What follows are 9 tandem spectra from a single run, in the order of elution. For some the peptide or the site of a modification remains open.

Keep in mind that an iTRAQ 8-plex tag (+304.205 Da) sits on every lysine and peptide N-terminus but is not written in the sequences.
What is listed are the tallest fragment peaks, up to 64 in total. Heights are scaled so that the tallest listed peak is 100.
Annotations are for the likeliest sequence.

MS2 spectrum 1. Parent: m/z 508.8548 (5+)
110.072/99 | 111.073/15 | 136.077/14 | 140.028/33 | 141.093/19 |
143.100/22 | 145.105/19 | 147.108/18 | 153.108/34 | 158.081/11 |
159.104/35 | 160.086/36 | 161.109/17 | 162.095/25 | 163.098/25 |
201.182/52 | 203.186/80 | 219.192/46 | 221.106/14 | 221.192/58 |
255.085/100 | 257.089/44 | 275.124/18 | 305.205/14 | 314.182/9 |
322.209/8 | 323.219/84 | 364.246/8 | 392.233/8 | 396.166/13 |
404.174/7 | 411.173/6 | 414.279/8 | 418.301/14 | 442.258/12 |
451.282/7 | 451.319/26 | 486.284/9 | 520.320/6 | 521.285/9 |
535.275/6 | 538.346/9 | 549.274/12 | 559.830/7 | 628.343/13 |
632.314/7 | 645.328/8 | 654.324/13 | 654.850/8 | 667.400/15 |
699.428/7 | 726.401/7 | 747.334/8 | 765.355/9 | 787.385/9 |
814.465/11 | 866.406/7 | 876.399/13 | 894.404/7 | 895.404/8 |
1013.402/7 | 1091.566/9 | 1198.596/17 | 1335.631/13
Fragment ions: nothing assigned
Leading candidate: unidentified

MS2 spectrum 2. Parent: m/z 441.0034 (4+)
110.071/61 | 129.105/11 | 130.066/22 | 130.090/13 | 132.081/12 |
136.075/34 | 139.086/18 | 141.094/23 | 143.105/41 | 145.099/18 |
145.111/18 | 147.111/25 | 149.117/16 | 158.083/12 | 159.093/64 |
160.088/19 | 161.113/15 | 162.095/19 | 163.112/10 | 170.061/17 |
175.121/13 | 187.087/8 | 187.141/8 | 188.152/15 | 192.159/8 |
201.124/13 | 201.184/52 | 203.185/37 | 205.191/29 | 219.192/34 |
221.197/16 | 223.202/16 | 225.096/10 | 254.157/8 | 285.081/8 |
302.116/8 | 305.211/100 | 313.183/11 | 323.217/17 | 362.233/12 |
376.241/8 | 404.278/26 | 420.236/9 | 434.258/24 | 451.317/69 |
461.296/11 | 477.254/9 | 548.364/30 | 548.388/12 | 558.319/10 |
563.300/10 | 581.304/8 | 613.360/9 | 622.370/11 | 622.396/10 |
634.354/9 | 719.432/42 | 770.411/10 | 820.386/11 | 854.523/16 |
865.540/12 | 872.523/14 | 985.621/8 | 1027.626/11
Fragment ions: nothing assigned
Leading candidate: no reliable match

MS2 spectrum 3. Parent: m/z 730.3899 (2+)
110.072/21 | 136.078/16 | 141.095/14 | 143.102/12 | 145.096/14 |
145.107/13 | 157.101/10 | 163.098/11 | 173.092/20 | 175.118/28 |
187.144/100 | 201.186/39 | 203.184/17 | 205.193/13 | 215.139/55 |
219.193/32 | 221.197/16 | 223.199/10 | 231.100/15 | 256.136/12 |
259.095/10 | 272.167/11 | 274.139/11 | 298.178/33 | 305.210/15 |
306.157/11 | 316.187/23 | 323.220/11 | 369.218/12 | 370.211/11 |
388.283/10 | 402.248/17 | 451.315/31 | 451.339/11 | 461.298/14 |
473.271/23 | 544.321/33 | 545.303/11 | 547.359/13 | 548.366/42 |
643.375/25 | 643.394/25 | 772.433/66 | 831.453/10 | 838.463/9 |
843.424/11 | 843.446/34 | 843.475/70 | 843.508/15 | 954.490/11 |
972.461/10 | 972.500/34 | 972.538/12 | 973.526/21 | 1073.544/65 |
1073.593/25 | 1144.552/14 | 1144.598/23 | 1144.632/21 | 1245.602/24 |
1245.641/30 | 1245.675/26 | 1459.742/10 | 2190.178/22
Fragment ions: nothing assigned
Leading candidate: no confident match

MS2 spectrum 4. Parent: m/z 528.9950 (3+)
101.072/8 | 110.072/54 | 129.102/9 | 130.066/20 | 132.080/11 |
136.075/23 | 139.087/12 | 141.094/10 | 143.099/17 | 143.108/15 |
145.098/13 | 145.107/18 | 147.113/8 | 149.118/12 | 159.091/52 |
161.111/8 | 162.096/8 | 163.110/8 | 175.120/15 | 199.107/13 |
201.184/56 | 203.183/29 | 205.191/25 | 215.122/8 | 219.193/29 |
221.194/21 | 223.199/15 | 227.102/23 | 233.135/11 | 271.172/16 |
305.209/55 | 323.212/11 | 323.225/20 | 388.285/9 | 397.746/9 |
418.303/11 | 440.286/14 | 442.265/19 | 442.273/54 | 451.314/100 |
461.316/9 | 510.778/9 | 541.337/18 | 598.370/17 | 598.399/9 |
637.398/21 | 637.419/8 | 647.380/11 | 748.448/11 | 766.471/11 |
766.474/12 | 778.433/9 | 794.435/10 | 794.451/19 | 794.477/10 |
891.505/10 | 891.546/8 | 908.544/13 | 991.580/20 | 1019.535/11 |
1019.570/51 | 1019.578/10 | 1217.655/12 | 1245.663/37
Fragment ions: nothing assigned
Leading candidate: not identified

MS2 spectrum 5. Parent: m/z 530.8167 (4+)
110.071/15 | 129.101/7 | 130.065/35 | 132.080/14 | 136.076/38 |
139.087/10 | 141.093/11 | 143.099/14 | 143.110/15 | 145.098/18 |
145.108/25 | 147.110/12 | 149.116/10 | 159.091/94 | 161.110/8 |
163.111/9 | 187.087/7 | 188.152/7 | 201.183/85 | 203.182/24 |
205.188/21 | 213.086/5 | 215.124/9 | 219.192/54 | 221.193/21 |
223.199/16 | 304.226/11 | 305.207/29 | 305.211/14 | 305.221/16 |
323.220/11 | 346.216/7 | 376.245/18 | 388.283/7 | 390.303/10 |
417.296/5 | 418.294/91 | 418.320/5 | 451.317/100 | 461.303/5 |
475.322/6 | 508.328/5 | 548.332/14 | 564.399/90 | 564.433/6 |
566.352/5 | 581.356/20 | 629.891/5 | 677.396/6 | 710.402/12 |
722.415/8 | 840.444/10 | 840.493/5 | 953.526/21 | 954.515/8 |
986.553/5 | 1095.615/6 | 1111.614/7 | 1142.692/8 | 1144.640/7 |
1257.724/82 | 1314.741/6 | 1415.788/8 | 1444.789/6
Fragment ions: nothing assigned
Leading candidate: unknown

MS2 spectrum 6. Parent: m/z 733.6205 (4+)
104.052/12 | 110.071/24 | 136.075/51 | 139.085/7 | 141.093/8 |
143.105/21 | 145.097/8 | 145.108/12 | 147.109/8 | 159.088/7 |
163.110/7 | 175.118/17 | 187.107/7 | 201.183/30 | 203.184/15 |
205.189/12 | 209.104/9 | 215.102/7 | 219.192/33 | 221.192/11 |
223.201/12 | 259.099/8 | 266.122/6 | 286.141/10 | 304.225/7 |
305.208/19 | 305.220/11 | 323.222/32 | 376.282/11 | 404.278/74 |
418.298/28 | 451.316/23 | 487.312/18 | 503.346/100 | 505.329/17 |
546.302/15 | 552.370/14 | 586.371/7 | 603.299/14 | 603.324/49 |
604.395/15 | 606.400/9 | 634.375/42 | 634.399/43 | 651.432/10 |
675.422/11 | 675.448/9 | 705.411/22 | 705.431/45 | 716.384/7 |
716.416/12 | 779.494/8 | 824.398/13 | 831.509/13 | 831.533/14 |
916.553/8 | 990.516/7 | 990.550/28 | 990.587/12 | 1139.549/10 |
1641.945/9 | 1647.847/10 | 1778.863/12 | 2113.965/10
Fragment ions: nothing assigned
Leading candidate: no reliable match

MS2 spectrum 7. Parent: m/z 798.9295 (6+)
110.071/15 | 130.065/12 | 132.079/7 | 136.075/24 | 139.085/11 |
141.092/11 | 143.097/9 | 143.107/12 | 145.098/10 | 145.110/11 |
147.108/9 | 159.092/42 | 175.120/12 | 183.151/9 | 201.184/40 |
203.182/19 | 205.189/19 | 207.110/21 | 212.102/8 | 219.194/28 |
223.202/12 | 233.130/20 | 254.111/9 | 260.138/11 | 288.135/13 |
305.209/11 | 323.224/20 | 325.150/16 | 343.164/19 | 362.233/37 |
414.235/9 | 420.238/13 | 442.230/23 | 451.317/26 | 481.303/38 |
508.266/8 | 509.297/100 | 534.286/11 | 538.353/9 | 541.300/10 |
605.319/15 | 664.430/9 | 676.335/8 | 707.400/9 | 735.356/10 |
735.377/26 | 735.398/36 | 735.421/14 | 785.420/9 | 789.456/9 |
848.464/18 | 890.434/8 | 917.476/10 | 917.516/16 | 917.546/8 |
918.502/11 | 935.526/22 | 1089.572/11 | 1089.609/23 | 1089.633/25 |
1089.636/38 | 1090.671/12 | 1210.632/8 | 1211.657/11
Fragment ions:
175.120,y(1)
664.430,y(3)
1089.633,y(7)
362.233,b(1)
509.297,b(2)
735.398,b(4)
935.526,b(6)
1210.632,b(8)
917.516,b(6)-H2O
481.303,a(2)
707.400,a(4)
442.230,int PSSAV
541.300,int PSSAVV
136.075,Imm-Y
159.092,Imm-W
Leading candidate: GFPEISFQPSSAVVVTWESVAPYQGPSKDPAQEGKR
Conf.: 60%

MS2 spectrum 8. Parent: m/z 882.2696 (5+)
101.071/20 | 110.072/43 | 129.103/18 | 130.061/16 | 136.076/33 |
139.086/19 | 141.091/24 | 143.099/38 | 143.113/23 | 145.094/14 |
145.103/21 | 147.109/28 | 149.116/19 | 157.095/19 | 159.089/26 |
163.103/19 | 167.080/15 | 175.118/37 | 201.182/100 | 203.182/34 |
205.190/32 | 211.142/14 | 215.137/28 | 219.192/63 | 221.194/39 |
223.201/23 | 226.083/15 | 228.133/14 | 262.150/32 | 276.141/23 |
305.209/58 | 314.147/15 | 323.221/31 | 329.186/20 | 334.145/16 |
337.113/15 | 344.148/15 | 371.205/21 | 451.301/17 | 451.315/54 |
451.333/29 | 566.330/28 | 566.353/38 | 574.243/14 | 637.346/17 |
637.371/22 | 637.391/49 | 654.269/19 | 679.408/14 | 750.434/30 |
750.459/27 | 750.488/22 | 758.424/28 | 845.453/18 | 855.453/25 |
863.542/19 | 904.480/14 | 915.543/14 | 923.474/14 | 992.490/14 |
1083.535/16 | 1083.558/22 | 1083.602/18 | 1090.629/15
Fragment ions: nothing assigned
Leading candidate: unidentified

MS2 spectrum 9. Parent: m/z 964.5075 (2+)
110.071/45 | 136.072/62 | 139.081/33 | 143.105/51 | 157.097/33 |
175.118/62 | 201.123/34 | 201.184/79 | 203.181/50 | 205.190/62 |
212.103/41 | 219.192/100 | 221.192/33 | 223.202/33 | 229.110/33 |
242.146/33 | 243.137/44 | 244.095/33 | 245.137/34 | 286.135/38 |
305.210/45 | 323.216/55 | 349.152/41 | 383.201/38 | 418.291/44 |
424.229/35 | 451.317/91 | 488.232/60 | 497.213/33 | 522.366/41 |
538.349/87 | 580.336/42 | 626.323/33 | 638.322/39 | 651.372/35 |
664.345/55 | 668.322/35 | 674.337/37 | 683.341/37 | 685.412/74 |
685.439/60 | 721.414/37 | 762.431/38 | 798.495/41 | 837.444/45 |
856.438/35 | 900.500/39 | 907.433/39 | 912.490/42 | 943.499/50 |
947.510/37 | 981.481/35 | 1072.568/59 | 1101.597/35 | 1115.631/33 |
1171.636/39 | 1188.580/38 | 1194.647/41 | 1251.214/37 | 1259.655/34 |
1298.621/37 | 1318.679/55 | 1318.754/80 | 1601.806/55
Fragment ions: nothing assigned
Leading candidate: none found

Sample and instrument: Organism(s): Felis catus. Recorded for this sample: time: 7 days post-infection. The proteins underwent trypsin digestion. MS/MS acquired on TripleTOF 5600.